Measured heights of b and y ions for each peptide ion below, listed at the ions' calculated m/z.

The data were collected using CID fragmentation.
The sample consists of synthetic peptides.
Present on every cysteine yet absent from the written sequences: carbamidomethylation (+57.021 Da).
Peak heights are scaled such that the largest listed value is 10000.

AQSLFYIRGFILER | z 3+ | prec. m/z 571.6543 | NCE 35
m/z = 200.1030 | abundance = 1031 | assignment = b(2)
m/z = 287.1350 | abundance = 206 | assignment = b(3)
m/z = 400.2191 | abundance = 103 | assignment = b(4)
m/z = 417.2456 | abundance = 206 | assignment = y(3)
m/z = 445.7640 | abundance = 309 | assignment = y(7)++
m/z = 490.2716 | abundance = 103 | assignment = b(8)++
m/z = 502.3060 | abundance = 515 | assignment = y(8)++
m/z = 530.3297 | abundance = 309 | assignment = y(4)
m/z = 547.2875 | abundance = 103 | assignment = b(5)
m/z = 583.8376 | abundance = 825 | assignment = y(9)++
m/z = 592.3166 | abundance = 103 | assignment = b(10)++
m/z = 657.3719 | abundance = 1547 | assignment = y(10)++
m/z = 713.9139 | abundance = 1855 | assignment = y(11)++
m/z = 734.4196 | abundance = 206 | assignment = y(6)
m/z = 757.4299 | abundance = 10000 | assignment = y(12)++

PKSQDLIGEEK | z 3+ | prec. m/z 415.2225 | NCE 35
m/z = 147.1128 | abundance = 100 | assignment = y(1)
m/z = 226.1550 | abundance = 200 | assignment = b(2)
m/z = 276.1554 | abundance = 2000 | assignment = y(2)
m/z = 278.6399 | abundance = 800 | assignment = b(5)++
m/z = 288.1554 | abundance = 1500 | assignment = y(5)++
m/z = 313.1870 | abundance = 1600 | assignment = b(3)
m/z = 335.1819 | abundance = 2500 | assignment = b(6)++
m/z = 344.6974 | abundance = 300 | assignment = y(6)++
m/z = 391.7240 | abundance = 1400 | assignment = b(7)++
m/z = 405.1980 | abundance = 400 | assignment = y(3)
m/z = 441.2456 | abundance = 200 | assignment = b(4)
m/z = 462.2195 | abundance = 10000 | assignment = y(4)
m/z = 484.7560 | abundance = 1100 | assignment = b(9)++
m/z = 509.7562 | abundance = 300 | assignment = y(9)++
m/z = 549.2773 | abundance = 300 | assignment = b(10)++
m/z = 556.2725 | abundance = 800 | assignment = b(5)
m/z = 573.8037 | abundance = 400 | assignment = y(10)++
m/z = 575.3035 | abundance = 6401 | assignment = y(5)
m/z = 669.3566 | abundance = 2500 | assignment = b(6)
m/z = 688.3876 | abundance = 600 | assignment = y(6)
m/z = 782.4407 | abundance = 200 | assignment = b(7)

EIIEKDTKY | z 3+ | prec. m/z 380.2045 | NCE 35
m/z = 182.0812 | abundance = 3022 | assignment = y(1)
m/z = 243.1339 | abundance = 698 | assignment = b(2)
m/z = 310.1761 | abundance = 1395 | assignment = y(2)
m/z = 327.6765 | abundance = 4883 | assignment = y(5)++
m/z = 356.2180 | abundance = 1860 | assignment = b(3)
m/z = 364.6949 | abundance = 465 | assignment = b(6)++
m/z = 392.1978 | abundance = 10000 | assignment = y(6)++
m/z = 411.2238 | abundance = 1163 | assignment = y(3)
m/z = 448.7398 | abundance = 6743 | assignment = y(7)++
m/z = 479.2662 | abundance = 233 | assignment = b(8)++
m/z = 526.2507 | abundance = 698 | assignment = y(4)

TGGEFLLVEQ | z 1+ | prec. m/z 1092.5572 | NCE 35
m/z = 345.1405 | abundance = 300 | assignment = b(4)
m/z = 488.2715 | abundance = 700 | assignment = y(4)
m/z = 492.2089 | abundance = 500 | assignment = b(5)
m/z = 601.3555 | abundance = 400 | assignment = y(5)
m/z = 605.2930 | abundance = 600 | assignment = b(6)
m/z = 718.3770 | abundance = 3701 | assignment = b(7)
m/z = 748.4240 | abundance = 200 | assignment = y(6)
m/z = 817.4454 | abundance = 10000 | assignment = b(8)
m/z = 877.4666 | abundance = 400 | assignment = y(7)
m/z = 934.4880 | abundance = 200 | assignment = y(8)
m/z = 946.4880 | abundance = 8701 | assignment = b(9)

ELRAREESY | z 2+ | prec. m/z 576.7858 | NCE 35
m/z = 182.0812 | abundance = 300 | assignment = y(1)
m/z = 269.1132 | abundance = 400 | assignment = y(2)
m/z = 313.6903 | abundance = 300 | assignment = b(5)++
m/z = 378.2116 | abundance = 800 | assignment = b(6)++
m/z = 399.2350 | abundance = 200 | assignment = b(3)
m/z = 442.7329 | abundance = 1700 | assignment = b(7)++
m/z = 455.7225 | abundance = 300 | assignment = y(7)++
m/z = 486.2489 | abundance = 2100 | assignment = b(8)++
m/z = 512.2645 | abundance = 10000 | assignment = y(8)++
m/z = 626.3733 | abundance = 100 | assignment = b(5)
m/z = 683.2995 | abundance = 200 | assignment = y(5)
m/z = 754.3366 | abundance = 600 | assignment = y(6)

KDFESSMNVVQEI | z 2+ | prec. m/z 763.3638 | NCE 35
m/z = 244.1292 | abundance = 200 | assignment = b(2)
m/z = 261.1445 | abundance = 400 | assignment = y(2)
m/z = 389.2031 | abundance = 1400 | assignment = y(3)
m/z = 391.1976 | abundance = 200 | assignment = b(3)
m/z = 470.1975 | abundance = 200 | assignment = b(8)++
m/z = 488.2715 | abundance = 1600 | assignment = y(4)
m/z = 519.7317 | abundance = 300 | assignment = b(9)++
m/z = 520.2402 | abundance = 900 | assignment = b(4)
m/z = 569.2659 | abundance = 300 | assignment = b(10)++
m/z = 587.3399 | abundance = 400 | assignment = y(5)
m/z = 607.2722 | abundance = 900 | assignment = b(5)
m/z = 633.2952 | abundance = 800 | assignment = b(11)++
m/z = 694.3043 | abundance = 500 | assignment = b(6)
m/z = 697.8165 | abundance = 10000 | assignment = b(12)++
m/z = 701.3828 | abundance = 1000 | assignment = y(6)
m/z = 825.3447 | abundance = 1500 | assignment = b(7)
m/z = 832.4233 | abundance = 400 | assignment = y(7)
m/z = 919.4553 | abundance = 600 | assignment = y(8)
m/z = 939.3876 | abundance = 900 | assignment = b(8)
m/z = 1006.4874 | abundance = 800 | assignment = y(9)
m/z = 1038.4561 | abundance = 5601 | assignment = b(9)
m/z = 1135.5299 | abundance = 200 | assignment = y(10)
m/z = 1137.5245 | abundance = 6201 | assignment = b(10)
m/z = 1265.5830 | abundance = 3701 | assignment = b(11)
m/z = 1282.5984 | abundance = 100 | assignment = y(11)
m/z = 1394.6256 | abundance = 100 | assignment = b(12)